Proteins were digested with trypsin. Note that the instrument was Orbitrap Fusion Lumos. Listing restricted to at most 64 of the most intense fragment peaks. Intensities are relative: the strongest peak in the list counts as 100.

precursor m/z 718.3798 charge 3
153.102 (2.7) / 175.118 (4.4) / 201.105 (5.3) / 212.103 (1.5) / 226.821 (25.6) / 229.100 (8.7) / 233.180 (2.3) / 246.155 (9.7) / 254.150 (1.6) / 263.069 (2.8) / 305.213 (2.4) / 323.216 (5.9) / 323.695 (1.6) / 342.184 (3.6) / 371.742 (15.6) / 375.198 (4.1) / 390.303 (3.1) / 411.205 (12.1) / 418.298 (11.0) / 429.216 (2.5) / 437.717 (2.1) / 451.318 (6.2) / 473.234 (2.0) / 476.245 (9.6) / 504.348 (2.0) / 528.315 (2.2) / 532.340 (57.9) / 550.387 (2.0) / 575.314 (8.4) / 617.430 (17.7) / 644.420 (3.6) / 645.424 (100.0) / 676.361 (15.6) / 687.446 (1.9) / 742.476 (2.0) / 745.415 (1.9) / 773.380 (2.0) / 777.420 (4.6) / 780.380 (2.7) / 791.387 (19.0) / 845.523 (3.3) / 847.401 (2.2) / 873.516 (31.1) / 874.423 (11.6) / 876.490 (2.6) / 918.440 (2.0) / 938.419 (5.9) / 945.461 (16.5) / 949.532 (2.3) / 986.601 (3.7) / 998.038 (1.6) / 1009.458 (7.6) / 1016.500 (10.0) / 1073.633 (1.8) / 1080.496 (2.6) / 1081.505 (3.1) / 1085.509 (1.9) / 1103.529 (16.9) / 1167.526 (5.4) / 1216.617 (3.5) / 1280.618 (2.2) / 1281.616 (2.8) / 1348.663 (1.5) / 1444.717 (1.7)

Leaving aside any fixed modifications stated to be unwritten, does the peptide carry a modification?
Yes. Present: a TMTpro tag on the N-terminus and oxidation on M10.

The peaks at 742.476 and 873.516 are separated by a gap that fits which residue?
Measured gap 131.040 versus residue mass 131.040: a match to methionine (M).

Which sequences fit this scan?
[TMTpro]-LNIPMLSAAM[Oxidation]DTVTEAR
Confidence: very strong
Could also be: none

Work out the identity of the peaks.
175.118 y1, 246.155 y2, 375.198 y3, 476.245 y4, 575.314 y5, 676.361 y6, 791.387 y7, 938.419 y8, 1009.458 y9, 1080.496 y10, 1167.526 y11, 1280.618 y12, 418.298 b1, 532.340 b2, 645.424 b3, 742.476 b4, 873.516 b5, 986.601 b6, 1073.633 b7, 773.380 y7-H2O, 874.423 y8-CH4SO, 945.461 y9-CH4SO, 1016.500 y10-CH4SO, 1103.529 y11-CH4SO, 1216.617 y12-CH4SO, 390.303 a1, 504.348 a2, 617.430 a3, 845.523 a5, 201.105 internal PM-CO, 229.100 internal PM, 263.069 internal M[Oxidation]D, 342.184 internal IPM, 429.216 internal PMLS, 305.213 whole tag, 1081.505 y10 isotope, 1281.616 y12 isotope

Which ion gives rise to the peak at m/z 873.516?
The annotation at m/z 873.516 is b5, which stands for the first 5 residues (LNIPM), charge 1+.

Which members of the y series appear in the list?
y1, y2, y3, y4, y5, y6, y7, y8, y9, y10, y11 and y12.